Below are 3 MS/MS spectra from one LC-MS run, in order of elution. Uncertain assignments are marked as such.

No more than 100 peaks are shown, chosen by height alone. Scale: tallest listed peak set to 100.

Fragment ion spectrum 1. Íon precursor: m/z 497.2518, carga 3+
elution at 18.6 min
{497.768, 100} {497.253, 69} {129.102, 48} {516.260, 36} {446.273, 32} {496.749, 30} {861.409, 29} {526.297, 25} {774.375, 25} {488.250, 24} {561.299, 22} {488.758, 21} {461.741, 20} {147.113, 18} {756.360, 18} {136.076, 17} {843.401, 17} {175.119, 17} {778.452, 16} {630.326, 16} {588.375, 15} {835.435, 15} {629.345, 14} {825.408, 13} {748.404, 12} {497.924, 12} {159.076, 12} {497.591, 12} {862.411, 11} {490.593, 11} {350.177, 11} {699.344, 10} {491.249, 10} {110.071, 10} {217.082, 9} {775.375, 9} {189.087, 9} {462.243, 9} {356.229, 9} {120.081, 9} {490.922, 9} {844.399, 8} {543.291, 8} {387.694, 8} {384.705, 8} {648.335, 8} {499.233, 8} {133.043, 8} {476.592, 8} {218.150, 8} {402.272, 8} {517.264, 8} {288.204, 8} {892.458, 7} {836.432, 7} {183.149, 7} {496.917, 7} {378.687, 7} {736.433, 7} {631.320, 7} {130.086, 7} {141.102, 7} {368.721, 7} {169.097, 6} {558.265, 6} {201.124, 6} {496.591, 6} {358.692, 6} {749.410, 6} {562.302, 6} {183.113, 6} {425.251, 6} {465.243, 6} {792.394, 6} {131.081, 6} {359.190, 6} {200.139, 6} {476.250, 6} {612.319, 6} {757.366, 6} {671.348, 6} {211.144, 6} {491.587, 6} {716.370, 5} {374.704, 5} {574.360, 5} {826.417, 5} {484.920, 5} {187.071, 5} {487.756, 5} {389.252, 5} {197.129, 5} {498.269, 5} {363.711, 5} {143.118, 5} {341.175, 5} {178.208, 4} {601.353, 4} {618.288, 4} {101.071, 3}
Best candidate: KVQC[Carbamidomethyl]LSGS[Dehydrated]SDGTIR (prob. 0.60); KVQC[Carbamidomethyl]LSGSS[Dehydrated]DGTIR (prob. 0.20); KVQC[Carbamidomethyl]LSGSSD[Dehydrated]GTIR (prob. 0.05)
Too few site-determining ions to place the modification firmly.
Fragment assignments (first sequence):
y(1)+ 175.119
y(2)+ 288.204
y(3)+ 389.252
y(4)+ 446.273
y(5)+ 561.299
y(6)+ 648.335
y(8)+ 774.375
y(8)++ 387.694
y(9)+ 861.409
b(3)+ 356.229
b(4)+ 516.260
b(5)+ 629.345
b(6)+ 716.370
b(6)++ 358.692
y(5)-H2O+ 543.291
y(6)-H2O+ 630.326
y(9)-H2O+ 843.401
b(2)-NH3+ 211.144
b(4)-NH3+ 499.233
b(5)-NH3+ 612.319
b(6)-NH3+ 699.344
b(6)-NH3++ 350.177
b(7)-NH3++ 378.687
a(5)+ 601.353
precursor-H2O+++ 491.249
precursor+++ 497.253
internal GT-CO 131.081
internal GT 159.076
internal LS-H2O 183.113
internal LS 201.124
Q immonium 101.071
C(cam) immonium 133.043
b(6)++ 13C 359.190
precursor-H2O+++ 13C 491.587
precursor+++ 13C 497.591
precursor+++ 13C2 497.924
b(4)+ 13C 517.264
y(5)+ 13C 562.302
y(6)-H2O+ 13C 631.320
y(8)+ 13C 775.375
y(9)-H2O+ 13C 844.399
y(9)+ 13C 862.411

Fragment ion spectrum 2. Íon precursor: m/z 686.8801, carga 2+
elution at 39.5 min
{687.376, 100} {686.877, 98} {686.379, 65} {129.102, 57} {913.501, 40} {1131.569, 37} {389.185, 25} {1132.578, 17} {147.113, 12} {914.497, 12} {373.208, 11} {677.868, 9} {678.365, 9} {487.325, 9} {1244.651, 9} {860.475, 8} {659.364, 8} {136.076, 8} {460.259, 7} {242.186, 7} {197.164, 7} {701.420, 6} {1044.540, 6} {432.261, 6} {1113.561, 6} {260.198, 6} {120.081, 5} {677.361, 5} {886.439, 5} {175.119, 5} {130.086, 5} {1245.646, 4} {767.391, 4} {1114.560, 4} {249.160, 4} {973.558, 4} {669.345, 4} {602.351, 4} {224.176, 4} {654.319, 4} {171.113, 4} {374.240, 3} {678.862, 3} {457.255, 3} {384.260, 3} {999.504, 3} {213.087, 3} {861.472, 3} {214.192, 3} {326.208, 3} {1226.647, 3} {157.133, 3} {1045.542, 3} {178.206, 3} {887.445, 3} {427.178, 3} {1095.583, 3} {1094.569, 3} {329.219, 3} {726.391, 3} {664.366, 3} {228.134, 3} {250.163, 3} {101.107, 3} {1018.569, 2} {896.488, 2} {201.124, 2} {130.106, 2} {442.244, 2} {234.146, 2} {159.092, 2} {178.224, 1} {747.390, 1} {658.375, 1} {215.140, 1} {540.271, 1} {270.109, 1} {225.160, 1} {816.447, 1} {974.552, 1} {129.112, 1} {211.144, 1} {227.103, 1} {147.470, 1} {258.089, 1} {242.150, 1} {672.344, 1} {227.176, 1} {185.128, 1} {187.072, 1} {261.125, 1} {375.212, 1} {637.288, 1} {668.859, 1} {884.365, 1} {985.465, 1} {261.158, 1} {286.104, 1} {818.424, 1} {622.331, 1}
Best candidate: KISMPDVDLNLK (prob. 0.99)
PTMs: none
Molecular formula: C60H105N15O19S
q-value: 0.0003
Residues whose order the peaks leave open: none
Fragment assignments:
y(1)+ 147.113
y(2)+ 260.198
y(3)+ 374.240
y(4)+ 487.325
y(5)+ 602.351
y(6)+ 701.420
y(7)+ 816.447
y(8)+ 913.501
y(8)++ 457.255
y(9)+ 1044.540
y(10)+ 1131.569
y(11)+ 1244.651
b(2)+ 242.186
b(3)+ 329.219
b(4)+ 460.259
b(6)+ 672.344
b(8)+ 886.439
b(10)+ 1113.561
b(11)+ 1226.647
y(1)-H2O+ 129.102
y(1)-NH3+ 130.086
b(2)-H2O+ 224.176
b(2)-NH3+ 225.160
a(1)+ 101.107
a(2)+ 214.192
a(4)+ 432.261
precursor-H2O++ 677.868
precursor++ 686.877
internal IS 201.124
internal PD 213.087
internal LN 228.134
internal PDVD 427.178
internal PDVDL 540.271
internal PDVDLN 654.319
y(1)-H2O+ 13C 130.106
precursor-H2O++ 13C 678.365
precursor-H2O++ 13C2 678.862
precursor++ 13C 687.376
b(8)+ 13C 887.445
y(8)+ 13C 914.497
y(9)+ 13C 1045.542
b(10)+ 13C 1114.560
y(10)+ 13C 1132.578
y(11)+ 13C 1245.646

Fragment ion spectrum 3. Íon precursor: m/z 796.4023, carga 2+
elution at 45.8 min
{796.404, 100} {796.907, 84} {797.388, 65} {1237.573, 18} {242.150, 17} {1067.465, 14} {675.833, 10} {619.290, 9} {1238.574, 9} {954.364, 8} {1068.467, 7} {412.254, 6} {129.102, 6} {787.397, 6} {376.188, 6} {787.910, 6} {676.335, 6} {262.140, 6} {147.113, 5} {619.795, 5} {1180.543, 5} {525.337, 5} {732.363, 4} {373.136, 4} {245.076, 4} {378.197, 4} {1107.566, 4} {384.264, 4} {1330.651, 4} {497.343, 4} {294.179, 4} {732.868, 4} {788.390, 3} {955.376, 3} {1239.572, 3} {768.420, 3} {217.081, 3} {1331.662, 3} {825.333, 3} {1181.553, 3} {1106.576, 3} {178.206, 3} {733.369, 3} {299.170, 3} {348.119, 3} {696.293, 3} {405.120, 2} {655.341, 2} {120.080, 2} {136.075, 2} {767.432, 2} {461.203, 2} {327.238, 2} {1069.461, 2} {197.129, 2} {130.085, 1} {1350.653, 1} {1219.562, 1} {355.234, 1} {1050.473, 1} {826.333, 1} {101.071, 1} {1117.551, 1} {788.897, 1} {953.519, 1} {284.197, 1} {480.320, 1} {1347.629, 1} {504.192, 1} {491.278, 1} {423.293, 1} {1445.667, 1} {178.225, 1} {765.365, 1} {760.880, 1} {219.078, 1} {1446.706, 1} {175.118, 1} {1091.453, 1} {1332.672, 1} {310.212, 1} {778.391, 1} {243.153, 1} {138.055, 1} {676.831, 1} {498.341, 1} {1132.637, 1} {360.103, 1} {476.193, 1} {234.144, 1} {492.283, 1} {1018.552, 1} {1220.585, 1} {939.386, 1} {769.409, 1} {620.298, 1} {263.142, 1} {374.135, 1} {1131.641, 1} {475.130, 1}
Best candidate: AGLLGLLEEM[Dioxidation]RDDK (prob. 0.90)
PTMs: dioxidation on M10
Molecular formula: C66H114N18O25S
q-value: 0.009
Residues whose order the peaks leave open: M10-D12
Fragment assignments:
y(1)+ 147.113
y(2)+ 262.140
y(5)+ 696.293
y(6)+ 825.333
y(7)+ 954.364
y(8)+ 1067.465
y(9)+ 1180.543
y(10)+ 1237.573
y(10)++ 619.290
y(11)+ 1350.653
y(11)++ 675.833
y(12)++ 732.363
y(13)++ 760.880
b(3)+ 242.150
b(4)+ 355.234
b(5)+ 412.254
b(6)+ 525.337
b(12)+ 1330.651
b(13)+ 1445.667
y(1)-H2O+ 129.102
y(1)-NH3+ 130.085
y(10)-H2O+ 1219.562
y(12)-NH3+ 1446.706
a(2)+ 101.071
a(4)+ 327.238
a(5)+ 384.264
a(6)+ 497.343
precursor-H2O++ 787.397
precursor++ 796.404
internal GLL 284.197
b(3)+ 13C 243.153
y(2)+ 13C 263.142
a(6)+ 13C 498.341
y(10)++ 13C 619.795
y(10)++ 13C2 620.298
y(11)++ 13C 676.335
y(11)++ 13C2 676.831
y(12)++ 13C 732.868
y(12)++ 13C2 733.369
precursor-H2O++ 13C 787.910
precursor++ 13C 796.907
y(6)+ 13C 826.333
y(7)+ 13C 955.376
y(8)+ 13C 1068.467
y(8)+ 13C2 1069.461
y(9)+ 13C 1181.553
y(10)-H2O+ 13C 1220.585
y(10)+ 13C 1238.574
y(10)+ 13C2 1239.572
b(12)+ 13C 1331.662
b(12)+ 13C2 1332.672

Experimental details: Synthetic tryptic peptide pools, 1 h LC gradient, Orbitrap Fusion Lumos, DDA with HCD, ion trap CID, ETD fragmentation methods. Sample details: run type: standard; material: synthetic tryptic peptide pool. Precursor fragmentation: HCD. Sample: chemically synthesised peptides.